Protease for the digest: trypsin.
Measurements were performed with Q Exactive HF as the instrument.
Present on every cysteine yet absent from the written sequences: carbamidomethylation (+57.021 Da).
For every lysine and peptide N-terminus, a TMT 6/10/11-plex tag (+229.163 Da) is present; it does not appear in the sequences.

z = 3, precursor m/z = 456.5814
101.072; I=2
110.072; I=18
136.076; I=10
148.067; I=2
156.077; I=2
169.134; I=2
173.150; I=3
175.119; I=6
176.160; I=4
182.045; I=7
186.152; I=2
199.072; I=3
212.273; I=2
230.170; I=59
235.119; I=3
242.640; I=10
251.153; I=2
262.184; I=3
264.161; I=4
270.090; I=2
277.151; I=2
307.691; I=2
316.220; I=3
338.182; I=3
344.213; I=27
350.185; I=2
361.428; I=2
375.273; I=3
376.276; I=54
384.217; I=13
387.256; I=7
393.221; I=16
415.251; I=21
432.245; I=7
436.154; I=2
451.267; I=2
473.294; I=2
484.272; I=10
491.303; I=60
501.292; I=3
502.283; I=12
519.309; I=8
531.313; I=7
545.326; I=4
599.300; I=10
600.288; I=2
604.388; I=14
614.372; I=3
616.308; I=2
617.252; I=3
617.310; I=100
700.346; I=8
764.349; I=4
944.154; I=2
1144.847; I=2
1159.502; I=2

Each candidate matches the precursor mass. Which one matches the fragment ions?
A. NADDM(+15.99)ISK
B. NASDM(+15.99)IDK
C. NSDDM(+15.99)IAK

Answer: B (NASDM(+15.99)IDK). Tally of matched b and y ions: 3 for A, 8 for B and 2 for C.

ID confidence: 0.99
Labelled peaks:
  617.31 b4
  491.30 y2
  230.17 whole tag
  376.28 y1
  344.21 b1
  415.25 b2
  604.39 y3
  502.28 b3
  484.27 b3-H2O
  599.30 b4-H2O
  700.35 b5-CH4SO
  387.26 a2
  764.35 b5
  316.22 a1
  600.29 b4-NH3
  473.29 y2-H2O